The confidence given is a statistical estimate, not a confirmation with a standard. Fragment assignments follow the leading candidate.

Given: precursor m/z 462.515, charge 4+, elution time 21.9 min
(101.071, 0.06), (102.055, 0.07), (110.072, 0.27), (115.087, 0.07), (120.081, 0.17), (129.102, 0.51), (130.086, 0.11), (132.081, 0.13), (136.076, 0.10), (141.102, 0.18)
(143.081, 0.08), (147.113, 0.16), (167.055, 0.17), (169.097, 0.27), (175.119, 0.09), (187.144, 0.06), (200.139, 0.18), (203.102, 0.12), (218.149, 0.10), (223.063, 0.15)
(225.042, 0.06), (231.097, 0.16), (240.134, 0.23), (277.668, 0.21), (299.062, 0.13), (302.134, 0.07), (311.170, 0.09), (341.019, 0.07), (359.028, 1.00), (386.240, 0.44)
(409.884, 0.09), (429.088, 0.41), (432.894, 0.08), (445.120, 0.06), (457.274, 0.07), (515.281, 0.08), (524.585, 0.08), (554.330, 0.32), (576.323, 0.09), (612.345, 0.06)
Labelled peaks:
imm E 102.055
y1-H2O 129.102
y1-NH3 130.086
y1 147.113
y2-H2O 200.139
a2 203.102
y2 218.149
b2 231.097
int PAA 240.134
y6^2 277.668
b3 302.134
int PAAA 311.170
y4 386.240
y5 457.274
y6 554.330
b12^2 576.323
Putative peptide: TEAKPVSKPAAAAAPAPAAK (0.90)
Formula: C82H139N23O25
Protein match: MICOS complex subunit Mic60 (Mitofilin, P91928)
Organism: Drosophila melanogaster
Measured neutral mass: 1846.031 Da
Order not fixed by the main ion series: T1-E2, K4-A12, P17-A18

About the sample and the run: The sample was prepared from Drosophila melanogaster. Proteolysis: trypsin. The spectra come from Q Exactive, and fragmentation was by HCD.